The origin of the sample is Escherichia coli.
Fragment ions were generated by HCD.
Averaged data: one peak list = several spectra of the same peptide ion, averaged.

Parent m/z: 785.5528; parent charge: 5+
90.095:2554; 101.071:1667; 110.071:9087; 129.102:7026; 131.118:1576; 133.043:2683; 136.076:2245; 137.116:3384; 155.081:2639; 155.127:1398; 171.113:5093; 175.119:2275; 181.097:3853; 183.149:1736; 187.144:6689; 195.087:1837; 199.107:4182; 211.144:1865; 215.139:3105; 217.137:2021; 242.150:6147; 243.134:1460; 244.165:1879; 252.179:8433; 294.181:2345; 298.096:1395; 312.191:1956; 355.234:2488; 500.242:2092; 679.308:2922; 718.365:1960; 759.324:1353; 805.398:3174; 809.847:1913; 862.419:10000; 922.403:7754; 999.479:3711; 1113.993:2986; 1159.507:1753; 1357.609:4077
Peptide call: IPTLEECDVC[+57.0215]HGSGAKPGTQPQTC[+57.0215]PTC[+57.0215]HGSGQVQMR
Estimated probability: 0.90
Close rivals: none close
PTMs: carbamidomethylation on C10, carbamidomethylation on C24 and carbamidomethylation on C27
Chemical formula: C158H255N51O56S5
Backbone bonds with an ion: 13 of 35
Protein match: Chaperone protein DnaJ (dnaJ, P08622)
Position in protein: 138-173
Fragment assignments: 175.119 y1; 718.365 y6; 805.398 y7; 862.419 y8; 999.479 y9; 500.242 y9 2+; 1159.507 y10; 1357.609 y12; 679.308 y12 2+; 759.324 y13 2+; 809.847 y14 2+; 922.403 y16 2+; 1113.993 y20 2+; 211.144 b2; 312.191 b3; 294.181 b3-H2O; 183.149 a2; 155.081 int. PG; 171.113 int. PT-CO; 181.097 int. PT-H2O; 187.144 int. TL-CO; 195.087 int. HG; 199.107 int. PT; 215.139 int. TL; 243.134 int. LE; 298.096 int. C[+57.0215]H; 101.071 imm(Q); 110.071 imm(H); 133.043 imm(C(cam))